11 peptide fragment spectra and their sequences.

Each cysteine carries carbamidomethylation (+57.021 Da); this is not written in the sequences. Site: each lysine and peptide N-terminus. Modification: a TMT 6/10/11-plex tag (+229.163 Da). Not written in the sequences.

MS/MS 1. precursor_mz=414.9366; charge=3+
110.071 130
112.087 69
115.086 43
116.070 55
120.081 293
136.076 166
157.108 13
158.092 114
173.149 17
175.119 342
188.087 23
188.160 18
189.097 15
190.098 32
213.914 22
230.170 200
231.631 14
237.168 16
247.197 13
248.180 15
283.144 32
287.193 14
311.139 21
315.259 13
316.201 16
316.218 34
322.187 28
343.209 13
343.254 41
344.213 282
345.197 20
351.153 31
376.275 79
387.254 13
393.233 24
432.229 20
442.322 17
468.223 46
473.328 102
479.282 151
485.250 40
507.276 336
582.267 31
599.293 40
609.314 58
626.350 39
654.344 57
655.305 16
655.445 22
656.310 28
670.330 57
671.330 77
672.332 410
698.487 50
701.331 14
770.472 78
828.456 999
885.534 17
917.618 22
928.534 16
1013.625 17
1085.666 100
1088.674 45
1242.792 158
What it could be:
#1 LVGRDPK [probable]
Elemental formula: C50[13C]8H101N13[15N]2O14
Calculated mass: 1241.7862 Da
Matched intensity: 15%
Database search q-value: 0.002
Marked peaks:
112.087	Imm-R-NH3
230.170	whole tag
237.168	y2^2
315.259	a1
343.254	b1
376.275	y1
442.322	b2
473.328	y2
655.445	b4
770.472	b5
1242.792	prec

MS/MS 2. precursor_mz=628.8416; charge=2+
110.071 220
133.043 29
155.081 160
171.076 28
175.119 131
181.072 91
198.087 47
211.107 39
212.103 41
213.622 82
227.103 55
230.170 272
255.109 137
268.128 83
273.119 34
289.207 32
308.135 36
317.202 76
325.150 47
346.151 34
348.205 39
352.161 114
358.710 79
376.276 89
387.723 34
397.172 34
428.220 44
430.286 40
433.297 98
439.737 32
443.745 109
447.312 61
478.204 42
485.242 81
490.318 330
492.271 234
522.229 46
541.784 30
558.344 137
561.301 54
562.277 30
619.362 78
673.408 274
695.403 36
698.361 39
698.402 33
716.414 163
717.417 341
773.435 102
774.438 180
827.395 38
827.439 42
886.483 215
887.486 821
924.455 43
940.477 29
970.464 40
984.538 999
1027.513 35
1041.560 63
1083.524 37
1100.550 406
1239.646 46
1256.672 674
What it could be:
#1 SIQHCNIR [probable]
Elemental formula: C49[13C]4H90N17[15N]O15S
Calculated mass: 1255.6658 Da
Matched intensity: 24%
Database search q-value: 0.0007
Marked peaks:
110.071	Imm-H
133.043	Imm-C(cam)
175.119	y1
230.170	whole tag
289.207	a1
317.202	b1
348.205	b4^2
428.220	b5^2
430.286	b2
485.242	b6^2
541.784	b7^2
558.344	b3
562.277	y4
695.403	b4
827.395	y6
940.477	y7
1256.672	prec

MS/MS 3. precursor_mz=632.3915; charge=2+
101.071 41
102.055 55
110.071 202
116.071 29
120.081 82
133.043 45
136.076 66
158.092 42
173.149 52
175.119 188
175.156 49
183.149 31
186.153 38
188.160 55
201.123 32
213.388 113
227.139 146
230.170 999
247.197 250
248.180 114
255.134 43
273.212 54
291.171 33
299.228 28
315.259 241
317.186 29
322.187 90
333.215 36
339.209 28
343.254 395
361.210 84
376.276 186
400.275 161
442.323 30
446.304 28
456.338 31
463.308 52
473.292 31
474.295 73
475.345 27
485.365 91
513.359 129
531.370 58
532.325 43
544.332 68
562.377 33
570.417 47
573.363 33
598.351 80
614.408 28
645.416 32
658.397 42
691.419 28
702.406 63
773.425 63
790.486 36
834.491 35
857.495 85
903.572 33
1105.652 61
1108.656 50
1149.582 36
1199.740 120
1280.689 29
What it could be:
#1 MIVEVSK [probable]
Elemental formula: C51[13C]8H104N10[15N]2O15S
Calculated mass: 1262.7674 Da
Matched intensity: 31%
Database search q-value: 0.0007
Marked peaks:
102.055	Imm-E
230.170	whole tag
333.215	a1
361.210	b1
376.276	y1
446.304	a2
463.308	y2
474.295	b2
562.377	y3
573.363	b3
691.419	y4
702.406	b4
790.486	y5
903.572	y6

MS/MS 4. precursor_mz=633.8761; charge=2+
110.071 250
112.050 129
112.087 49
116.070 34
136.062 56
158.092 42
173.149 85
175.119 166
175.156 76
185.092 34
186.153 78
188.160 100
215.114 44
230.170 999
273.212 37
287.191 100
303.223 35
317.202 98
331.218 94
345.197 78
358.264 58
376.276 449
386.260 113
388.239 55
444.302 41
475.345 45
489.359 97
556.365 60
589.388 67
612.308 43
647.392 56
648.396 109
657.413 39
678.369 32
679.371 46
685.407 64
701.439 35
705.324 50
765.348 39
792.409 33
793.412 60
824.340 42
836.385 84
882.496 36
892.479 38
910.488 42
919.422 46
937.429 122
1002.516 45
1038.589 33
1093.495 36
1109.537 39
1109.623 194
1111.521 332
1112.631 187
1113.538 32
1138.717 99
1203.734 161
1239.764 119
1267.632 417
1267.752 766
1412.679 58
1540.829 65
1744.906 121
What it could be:
#1 GVYENVK [probable]
Elemental formula: C52[13C]8H97N11[15N]2O16
Calculated mass: 1265.7385 Da
Matched intensity: 26%
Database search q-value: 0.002
Marked peaks:
230.170	whole tag
287.191	b1
358.264	a2
376.276	y1
386.260	b2
475.345	y2
589.388	y3
678.369	b4
792.409	b5

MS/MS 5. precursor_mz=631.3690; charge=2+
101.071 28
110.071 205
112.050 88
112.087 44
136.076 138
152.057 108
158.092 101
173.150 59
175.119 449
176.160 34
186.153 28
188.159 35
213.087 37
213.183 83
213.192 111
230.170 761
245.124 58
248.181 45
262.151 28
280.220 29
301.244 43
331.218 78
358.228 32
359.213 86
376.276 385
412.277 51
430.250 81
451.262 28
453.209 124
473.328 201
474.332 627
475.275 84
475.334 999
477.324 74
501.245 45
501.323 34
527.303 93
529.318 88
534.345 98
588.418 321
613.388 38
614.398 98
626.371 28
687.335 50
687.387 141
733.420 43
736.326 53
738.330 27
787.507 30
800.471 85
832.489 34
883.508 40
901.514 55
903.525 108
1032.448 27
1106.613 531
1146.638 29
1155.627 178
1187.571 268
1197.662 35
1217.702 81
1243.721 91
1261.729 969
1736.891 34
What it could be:
#1 EAVTGITVSR [confident]
Elemental formula: C51[13C]4H97N14[15N]O18
Calculated mass: 1260.7241 Da
Matched intensity: 36%
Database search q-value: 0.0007
Marked peaks:
112.087	Imm-R-NH3
158.092	y1-NH3
175.119	y1
230.170	whole tag
245.124	y2-NH3
262.151	y2
331.218	a1
359.213	b1
430.250	b2
501.323	a3
529.318	b3
687.387	b5
733.420	y7
800.471	b6
832.489	y8
883.508	b7-H2O
901.514	b7
903.525	y9
1261.729	prec

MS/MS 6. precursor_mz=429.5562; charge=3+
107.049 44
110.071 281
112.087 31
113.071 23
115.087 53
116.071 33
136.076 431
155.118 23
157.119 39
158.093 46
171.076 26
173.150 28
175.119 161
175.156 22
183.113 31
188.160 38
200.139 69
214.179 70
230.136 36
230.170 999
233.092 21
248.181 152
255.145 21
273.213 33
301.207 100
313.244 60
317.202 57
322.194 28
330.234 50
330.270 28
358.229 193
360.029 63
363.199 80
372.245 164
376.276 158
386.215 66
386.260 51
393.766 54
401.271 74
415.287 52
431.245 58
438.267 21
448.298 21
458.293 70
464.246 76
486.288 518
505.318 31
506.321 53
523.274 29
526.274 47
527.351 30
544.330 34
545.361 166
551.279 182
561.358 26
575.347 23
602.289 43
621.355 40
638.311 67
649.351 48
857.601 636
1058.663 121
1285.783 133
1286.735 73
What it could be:
#1 AANYSSTSTR [confident]
Elemental formula: C50[13C]4H88N15[15N]O20
Calculated mass: 1285.6465 Da
Matched intensity: 47%
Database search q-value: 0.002
Marked peaks:
112.087	Imm-R-NH3
136.076	Imm-Y
158.093	y1-NH3
175.119	y1
230.170	whole tag
273.213	a1
301.207	b1
363.199	y3
372.245	b2
458.293	a3
464.246	y4
486.288	b3
551.279	y5
621.355	a4
638.311	y6
649.351	b4

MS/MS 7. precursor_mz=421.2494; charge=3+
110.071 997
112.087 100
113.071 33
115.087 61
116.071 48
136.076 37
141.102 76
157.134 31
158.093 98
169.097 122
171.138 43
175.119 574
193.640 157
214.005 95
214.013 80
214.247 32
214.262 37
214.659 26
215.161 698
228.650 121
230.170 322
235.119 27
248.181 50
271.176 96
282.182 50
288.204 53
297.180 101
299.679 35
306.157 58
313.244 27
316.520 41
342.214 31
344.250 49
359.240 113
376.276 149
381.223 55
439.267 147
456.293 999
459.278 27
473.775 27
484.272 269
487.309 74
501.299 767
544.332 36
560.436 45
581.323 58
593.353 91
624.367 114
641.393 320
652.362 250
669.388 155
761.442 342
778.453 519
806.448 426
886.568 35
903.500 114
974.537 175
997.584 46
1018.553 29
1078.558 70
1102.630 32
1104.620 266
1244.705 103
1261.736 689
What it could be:
#1 RDPAHPALR [confident]
Elemental formula: C52[13C]4H93N18[15N]O14
Calculated mass: 1260.7254 Da
Matched intensity: 78%
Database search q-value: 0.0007
Marked peaks:
110.071	Imm-H
112.087	Imm-R-NH3
141.102	internal PA-CO
158.093	y1-NH3
169.097	internal PA
175.119	y1
193.640	b1^2
228.650	y4^2
230.170	whole tag
235.119	internal HP
271.176	y2-NH3
282.182	internal PAL
288.204	y2
297.180	y5^2
299.679	b3^2
306.157	internal PAH
342.214	y3-NH3
359.240	y3
381.223	y7^2
439.267	y4-NH3
456.293	y4
484.272	b2-NH3
501.299	b2
581.323	b3-NH3
593.353	y5
641.393	a4
652.362	b4-NH3
669.388	b4
761.442	y7
778.453	a5
806.448	b5
903.500	b6
974.537	b7
1261.736	prec

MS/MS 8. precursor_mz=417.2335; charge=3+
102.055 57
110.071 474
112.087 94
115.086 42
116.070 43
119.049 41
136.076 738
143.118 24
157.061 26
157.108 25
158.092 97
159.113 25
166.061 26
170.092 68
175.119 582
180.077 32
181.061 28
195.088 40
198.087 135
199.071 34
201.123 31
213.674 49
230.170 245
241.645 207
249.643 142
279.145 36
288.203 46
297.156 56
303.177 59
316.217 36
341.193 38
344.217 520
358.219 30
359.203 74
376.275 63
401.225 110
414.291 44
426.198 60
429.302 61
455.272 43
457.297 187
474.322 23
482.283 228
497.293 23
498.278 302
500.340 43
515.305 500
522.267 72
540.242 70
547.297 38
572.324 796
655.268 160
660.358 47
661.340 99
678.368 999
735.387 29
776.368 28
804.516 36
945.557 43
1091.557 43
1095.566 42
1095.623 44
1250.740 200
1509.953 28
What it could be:
#1 NLDYPSRR [confident]
Elemental formula: C51[13C]4H89N16[15N]O16
Calculated mass: 1248.6778 Da
Matched intensity: 66%
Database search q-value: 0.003
Marked peaks:
112.087	Imm-R-NH3
136.076	Imm-Y
157.108	y1-H2O
158.092	y1-NH3
175.119	y1
230.170	whole tag
249.643	y4-NH3^2
316.217	a1
341.193	internal PSR
344.217	b1
401.225	y3-NH3
429.302	a2
457.297	b2
497.293	y4-H2O
498.278	y4-NH3
515.305	y4
572.324	b3
660.358	y5-H2O
661.340	y5-NH3
678.368	y5
735.387	b4
776.368	y6-NH3

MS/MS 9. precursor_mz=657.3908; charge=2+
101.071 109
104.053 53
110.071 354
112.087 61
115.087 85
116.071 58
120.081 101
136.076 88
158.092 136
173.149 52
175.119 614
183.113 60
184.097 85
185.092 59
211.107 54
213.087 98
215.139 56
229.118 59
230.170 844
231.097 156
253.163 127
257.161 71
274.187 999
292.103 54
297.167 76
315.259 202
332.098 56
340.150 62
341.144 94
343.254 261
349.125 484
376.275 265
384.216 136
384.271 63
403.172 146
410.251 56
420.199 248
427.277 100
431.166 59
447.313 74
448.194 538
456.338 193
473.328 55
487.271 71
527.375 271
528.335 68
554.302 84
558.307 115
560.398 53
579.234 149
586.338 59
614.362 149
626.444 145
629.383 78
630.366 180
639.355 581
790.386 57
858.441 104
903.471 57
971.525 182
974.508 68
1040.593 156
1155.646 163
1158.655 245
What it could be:
#1 ILAVNGQDVR [confident]
Elemental formula: C54[13C]4H101N16[15N]O17
Calculated mass: 1312.7666 Da
Matched intensity: 41%
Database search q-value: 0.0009
Marked peaks:
101.071	Imm-Q
112.087	Imm-R-NH3
158.092	y1-NH3
175.119	y1
230.170	whole tag
257.161	y2-NH3
274.187	y2
315.259	a1
343.254	b1
456.338	b2
527.375	b3
626.444	b4
858.441	y8
971.525	y9
1040.593	b8

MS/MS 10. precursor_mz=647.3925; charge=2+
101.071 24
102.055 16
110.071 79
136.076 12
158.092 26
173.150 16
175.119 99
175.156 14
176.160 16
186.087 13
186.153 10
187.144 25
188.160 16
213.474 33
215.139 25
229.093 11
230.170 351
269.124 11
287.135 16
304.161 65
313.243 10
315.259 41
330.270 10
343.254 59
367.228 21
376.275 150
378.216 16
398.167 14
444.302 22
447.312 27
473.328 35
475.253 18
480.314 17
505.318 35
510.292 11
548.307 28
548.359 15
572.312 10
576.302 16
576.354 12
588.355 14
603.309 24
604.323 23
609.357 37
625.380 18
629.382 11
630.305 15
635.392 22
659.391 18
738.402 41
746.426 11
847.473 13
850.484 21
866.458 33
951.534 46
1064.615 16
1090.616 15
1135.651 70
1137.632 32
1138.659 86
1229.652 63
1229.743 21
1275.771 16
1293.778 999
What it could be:
#1 LTGSASTAK [confident]
Elemental formula: C50[13C]8H102N12[15N]2O18
Calculated mass: 1292.7706 Da
Matched intensity: 59%
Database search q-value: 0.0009
Marked peaks:
230.170	whole tag
315.259	a1
343.254	b1
376.275	y1
444.302	b2
447.312	y2
473.328	a3
548.359	y3
588.355	b4
635.392	y4
659.391	b5
746.426	b6
847.473	b7
850.484	y7
951.534	y8
1293.778	prec

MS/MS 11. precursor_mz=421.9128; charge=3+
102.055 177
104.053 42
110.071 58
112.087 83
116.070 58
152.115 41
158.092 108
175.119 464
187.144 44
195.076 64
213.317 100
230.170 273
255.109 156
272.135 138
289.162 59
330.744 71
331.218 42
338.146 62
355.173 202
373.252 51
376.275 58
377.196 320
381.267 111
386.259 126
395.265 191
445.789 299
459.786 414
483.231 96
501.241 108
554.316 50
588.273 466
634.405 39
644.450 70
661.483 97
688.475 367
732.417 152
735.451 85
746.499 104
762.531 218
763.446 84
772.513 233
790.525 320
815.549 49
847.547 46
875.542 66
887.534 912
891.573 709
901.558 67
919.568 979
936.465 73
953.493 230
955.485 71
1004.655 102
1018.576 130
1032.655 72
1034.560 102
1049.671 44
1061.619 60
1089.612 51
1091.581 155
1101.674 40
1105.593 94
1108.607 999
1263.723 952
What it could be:
#1 GKQDMAR [probable]
Elemental formula: C47[13C]8H96N14[15N]2O15S
Calculated mass: 1262.7171 Da
Matched intensity: 30%
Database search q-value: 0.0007
Marked peaks:
104.053	Imm-M
112.087	Imm-R-NH3
158.092	y1-NH3
175.119	y1
230.170	whole tag
377.196	y3
644.450	b2
772.513	b3
887.534	b4
1018.576	b5
1061.619	a6
1089.612	b6
1263.723	prec

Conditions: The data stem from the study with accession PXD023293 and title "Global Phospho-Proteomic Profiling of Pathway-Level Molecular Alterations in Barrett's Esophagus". The origin of the sample is Homo sapiens. Peptides were produced with trypsin as the protease. Analysis was carried out on Q Exactive HF-X. Note that fragments of known charge are reported as if singly charged.